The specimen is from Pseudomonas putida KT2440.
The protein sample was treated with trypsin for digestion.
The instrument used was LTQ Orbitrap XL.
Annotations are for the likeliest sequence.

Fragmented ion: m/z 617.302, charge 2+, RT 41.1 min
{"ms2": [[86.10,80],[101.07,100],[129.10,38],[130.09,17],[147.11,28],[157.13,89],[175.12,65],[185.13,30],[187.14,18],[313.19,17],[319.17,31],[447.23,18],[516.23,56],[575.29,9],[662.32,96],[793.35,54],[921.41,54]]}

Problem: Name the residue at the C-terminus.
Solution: Arginine (R)

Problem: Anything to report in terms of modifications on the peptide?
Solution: No, none.

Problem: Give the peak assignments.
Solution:
y1	175.12
y3	319.17
y4	447.23
y5	575.29
y6	662.32
y7	793.35
y8	921.41
b2	185.13
b3	313.19
y9-18^2	516.23
a2	157.13
imm(L/I)	86.10
imm(Q)	101.07

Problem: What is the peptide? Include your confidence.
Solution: ALQQMSQQGSR (99%)

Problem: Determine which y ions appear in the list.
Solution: y1, y3, y4, y5, y6, y7 and y8.

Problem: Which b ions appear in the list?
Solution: b2 and b3.

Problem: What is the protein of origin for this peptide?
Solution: Phosphate regulon sensor protein PhoR (phoR, Q88C62), residues 245 to 255.